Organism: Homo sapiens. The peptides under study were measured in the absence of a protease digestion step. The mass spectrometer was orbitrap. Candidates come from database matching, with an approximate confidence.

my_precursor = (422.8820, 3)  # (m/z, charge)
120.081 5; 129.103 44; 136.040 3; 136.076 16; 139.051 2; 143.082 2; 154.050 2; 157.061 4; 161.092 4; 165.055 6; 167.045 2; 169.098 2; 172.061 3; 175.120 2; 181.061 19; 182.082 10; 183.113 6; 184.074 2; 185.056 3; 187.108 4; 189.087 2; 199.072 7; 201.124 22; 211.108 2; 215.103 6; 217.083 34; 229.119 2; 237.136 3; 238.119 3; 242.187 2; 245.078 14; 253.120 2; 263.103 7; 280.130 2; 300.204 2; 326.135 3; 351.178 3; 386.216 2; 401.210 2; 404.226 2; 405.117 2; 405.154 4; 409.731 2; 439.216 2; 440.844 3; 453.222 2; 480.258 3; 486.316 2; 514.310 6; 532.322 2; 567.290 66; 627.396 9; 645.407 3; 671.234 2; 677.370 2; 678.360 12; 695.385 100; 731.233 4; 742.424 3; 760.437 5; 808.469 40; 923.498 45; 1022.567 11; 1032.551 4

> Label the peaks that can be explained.
182.082: y1 +Y, 253.120: y2 +A, 480.258: y4 +RA, 567.290: y5 +S, 695.385: y6 +K, 808.469: y7 +I, 923.498: y8 +D, 1022.567: y9 +V, 245.078: b2 +DE, 677.370: y6-H2O, 678.360: y6-NH3, 326.135: b3-H2O, 217.083: a2, 143.082: internal-AA, 187.108: internal-VD-CO, 201.124: internal-EV-CO, 211.108: internal-EV-H2O, 215.103: internal-VD, 229.119: internal-EV, 242.187: internal-IK, 386.216: internal-SRAA, 136.076: imm(Y)

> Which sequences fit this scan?
DEVDIKSRAAY - high, 99%

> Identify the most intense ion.
The peak at m/z 695.385 is assigned to y6, which represents the last 6 residues (KSRAAY), charge 1+.

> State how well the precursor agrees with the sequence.
The m/z should be 422.8823 in theory, so the error is -0.8 ppm.

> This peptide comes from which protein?
Alpha-ketoglutarate-dependent dioxygenase FTO (FTO, Q9C0B1), residues 189 to 199.